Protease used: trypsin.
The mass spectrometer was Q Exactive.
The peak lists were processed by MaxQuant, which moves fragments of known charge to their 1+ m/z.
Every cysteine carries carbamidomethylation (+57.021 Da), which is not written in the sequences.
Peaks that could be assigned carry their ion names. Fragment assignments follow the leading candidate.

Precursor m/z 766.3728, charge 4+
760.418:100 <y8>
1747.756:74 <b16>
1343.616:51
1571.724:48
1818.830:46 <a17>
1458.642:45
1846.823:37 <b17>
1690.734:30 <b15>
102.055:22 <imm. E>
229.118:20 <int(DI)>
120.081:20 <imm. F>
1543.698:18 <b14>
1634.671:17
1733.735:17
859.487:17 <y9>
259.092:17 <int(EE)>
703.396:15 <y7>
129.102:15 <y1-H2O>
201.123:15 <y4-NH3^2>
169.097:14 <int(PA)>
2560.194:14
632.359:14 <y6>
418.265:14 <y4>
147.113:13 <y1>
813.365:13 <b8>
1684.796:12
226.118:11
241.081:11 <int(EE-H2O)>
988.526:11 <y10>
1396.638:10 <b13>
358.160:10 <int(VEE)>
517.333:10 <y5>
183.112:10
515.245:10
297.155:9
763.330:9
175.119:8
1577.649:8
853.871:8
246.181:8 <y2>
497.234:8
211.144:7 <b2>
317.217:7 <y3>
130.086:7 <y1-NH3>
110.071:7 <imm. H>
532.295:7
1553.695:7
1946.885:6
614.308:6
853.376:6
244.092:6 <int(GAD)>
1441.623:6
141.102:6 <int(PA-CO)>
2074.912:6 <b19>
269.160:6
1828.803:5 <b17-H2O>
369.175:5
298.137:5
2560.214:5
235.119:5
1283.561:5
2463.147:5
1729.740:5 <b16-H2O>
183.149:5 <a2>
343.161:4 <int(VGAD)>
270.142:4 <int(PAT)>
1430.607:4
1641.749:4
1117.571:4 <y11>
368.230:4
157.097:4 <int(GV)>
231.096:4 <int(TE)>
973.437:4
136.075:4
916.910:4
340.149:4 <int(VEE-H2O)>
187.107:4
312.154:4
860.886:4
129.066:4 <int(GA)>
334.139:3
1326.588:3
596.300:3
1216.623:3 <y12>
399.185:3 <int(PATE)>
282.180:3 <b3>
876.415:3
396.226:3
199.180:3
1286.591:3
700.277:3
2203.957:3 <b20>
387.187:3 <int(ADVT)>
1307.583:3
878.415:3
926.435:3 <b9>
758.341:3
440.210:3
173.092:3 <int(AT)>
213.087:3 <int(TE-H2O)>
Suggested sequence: IPATEEGDIFGHEFM(+15.99)GVVEEVGADVTAVK
Reliability: high, 99%
Molecular formula: C135H208N32O47S | Error: +1.0 ppm | Explained intensity: 61% | Bonds covered: 20 of 28 | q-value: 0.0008 | Precursor neutral mass: 3061.462 Da | Order taken from the database: I1-P2, T4-D8, F10-E13